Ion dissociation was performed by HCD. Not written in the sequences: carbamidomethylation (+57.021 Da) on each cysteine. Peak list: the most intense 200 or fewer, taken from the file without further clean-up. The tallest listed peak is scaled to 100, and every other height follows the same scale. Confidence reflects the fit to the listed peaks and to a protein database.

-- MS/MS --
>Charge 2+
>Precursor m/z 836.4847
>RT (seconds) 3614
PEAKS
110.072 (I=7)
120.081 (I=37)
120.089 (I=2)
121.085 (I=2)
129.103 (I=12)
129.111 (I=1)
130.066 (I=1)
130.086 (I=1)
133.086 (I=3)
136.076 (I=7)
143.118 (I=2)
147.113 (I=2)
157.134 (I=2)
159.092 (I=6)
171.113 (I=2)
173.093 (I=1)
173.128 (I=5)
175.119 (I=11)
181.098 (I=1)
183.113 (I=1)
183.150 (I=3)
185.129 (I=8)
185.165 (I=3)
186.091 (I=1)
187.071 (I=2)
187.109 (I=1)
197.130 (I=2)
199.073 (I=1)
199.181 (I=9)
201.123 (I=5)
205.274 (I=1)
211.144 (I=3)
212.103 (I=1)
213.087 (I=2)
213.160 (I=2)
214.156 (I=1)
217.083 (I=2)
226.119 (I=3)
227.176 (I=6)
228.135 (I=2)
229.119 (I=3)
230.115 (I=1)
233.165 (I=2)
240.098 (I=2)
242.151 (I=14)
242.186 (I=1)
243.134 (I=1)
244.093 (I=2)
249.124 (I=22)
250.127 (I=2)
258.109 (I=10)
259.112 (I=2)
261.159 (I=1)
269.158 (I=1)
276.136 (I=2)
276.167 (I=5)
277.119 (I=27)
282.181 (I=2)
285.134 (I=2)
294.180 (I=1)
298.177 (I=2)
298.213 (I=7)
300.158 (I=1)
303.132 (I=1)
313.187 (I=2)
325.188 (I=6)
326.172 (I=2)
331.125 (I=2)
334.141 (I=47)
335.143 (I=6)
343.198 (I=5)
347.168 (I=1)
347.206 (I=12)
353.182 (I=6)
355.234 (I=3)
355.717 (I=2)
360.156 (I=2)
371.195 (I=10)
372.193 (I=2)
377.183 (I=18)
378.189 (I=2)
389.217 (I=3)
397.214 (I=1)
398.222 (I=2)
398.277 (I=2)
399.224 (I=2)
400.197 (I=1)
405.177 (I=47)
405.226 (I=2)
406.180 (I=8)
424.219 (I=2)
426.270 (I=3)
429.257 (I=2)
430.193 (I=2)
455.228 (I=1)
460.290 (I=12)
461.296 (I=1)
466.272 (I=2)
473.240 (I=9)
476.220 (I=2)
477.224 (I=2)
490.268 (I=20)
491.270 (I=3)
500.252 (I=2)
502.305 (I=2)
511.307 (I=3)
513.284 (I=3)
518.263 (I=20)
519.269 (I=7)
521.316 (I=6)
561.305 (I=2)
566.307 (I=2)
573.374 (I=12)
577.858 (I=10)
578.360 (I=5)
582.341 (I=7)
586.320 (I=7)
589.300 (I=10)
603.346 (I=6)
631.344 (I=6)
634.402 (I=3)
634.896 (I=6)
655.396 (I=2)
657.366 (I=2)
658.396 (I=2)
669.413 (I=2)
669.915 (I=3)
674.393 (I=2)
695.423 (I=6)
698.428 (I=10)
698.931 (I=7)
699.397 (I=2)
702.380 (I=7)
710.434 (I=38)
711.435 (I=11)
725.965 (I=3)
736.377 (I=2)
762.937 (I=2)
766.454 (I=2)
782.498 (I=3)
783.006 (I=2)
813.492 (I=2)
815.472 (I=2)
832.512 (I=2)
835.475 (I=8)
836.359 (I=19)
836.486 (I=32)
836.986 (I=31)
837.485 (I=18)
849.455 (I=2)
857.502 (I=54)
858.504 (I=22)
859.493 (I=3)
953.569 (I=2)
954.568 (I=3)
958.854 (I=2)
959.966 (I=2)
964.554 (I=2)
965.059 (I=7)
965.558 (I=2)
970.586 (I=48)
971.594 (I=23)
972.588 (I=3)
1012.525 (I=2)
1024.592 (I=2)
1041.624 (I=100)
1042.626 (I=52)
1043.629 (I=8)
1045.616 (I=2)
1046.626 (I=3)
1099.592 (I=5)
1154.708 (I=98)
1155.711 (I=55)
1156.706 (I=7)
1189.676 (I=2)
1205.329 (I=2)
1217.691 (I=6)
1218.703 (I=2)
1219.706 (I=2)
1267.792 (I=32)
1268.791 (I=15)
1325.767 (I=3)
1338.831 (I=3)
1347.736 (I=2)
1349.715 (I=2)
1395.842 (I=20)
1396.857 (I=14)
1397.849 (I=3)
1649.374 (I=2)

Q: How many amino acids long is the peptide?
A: Peptide length = 15 residues.

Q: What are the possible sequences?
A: FEGAIIALFHLLATR
Probability: 0.99

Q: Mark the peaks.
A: 110.072 H immonium, 120.081 F immonium, 121.085 F immonium iso1, 157.134 internal AI-CO, 173.093 internal AT, 175.119 y1, 185.129 internal AI, 187.071 internal EG, 199.181 internal II-CO, 227.176 internal II, 233.165 internal LF-CO, 240.098 internal EGA-H2O, 242.151 internal GAI, 249.124 a2, 250.127 a2 iso1, 258.109 internal EGA, 259.112 internal EGA iso1, 261.159 internal LF, 276.167 y2, 277.119 b2, 285.134 internal FH, 298.213 internal AII, 334.141 b3, 335.143 b3 iso1, 347.206 y3, 355.234 internal GAII, 371.195 internal EGAI, 377.183 a4, 378.189 a4 iso1, 398.222 internal LFH, 405.177 b4, 406.180 b4 iso1, 429.257 y7^2+, 460.290 y4, 461.296 y4 iso1, 490.268 a5, 491.270 a5 iso1, 500.252 b5-H2O, 511.307 internal LFHL, 518.263 b5, 519.269 b5 iso1, 521.316 y9^2+, 573.374 y5, 577.858 y10^2+, 578.360 y10^2+ iso1, 631.344 b6, 634.402 y11^2+, 669.915 y12^2+, 674.393 a7, 698.428 y13^2+, 698.931 y13^2+ iso1, 702.380 b7, 710.434 y6, 711.435 y6 iso1, 815.472 b8, 836.486 precursor^2+, 836.986 precursor^2+ iso1, 837.485 precursor^2+ iso2, 857.502 y7, 858.504 y7 iso1, 953.569 y8-NH3, 970.586 y8, 971.594 y8 iso1, 1024.592 y9-NH3, 1041.624 y9, 1042.626 y9 iso1, 1043.629 y9 iso2, 1099.592 b10, 1154.708 y10, 1155.711 y10 iso1, 1156.706 y10 iso2, 1267.792 y11, 1268.791 y11 iso1, 1325.767 b12, 1338.831 y12, 1395.842 y13, 1396.857 y13 iso1, 1397.849 y13 iso2

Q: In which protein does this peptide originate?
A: Protein transport protein Sec61 subunit alpha isoform 1 (SEC61A1, P61619), residues 209 to 223.

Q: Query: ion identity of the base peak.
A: The ion y9 gives the peak at m/z 1041.624; it corresponds to the last 9 residues (ALFHLLATR), charge 1+.

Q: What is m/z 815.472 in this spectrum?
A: m/z 815.472: b8, the first 8 residues (FEGAIIAL), charge 1+.

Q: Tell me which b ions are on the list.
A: b2, b3, b4, b5, b6, b7, b8, b10 and b12.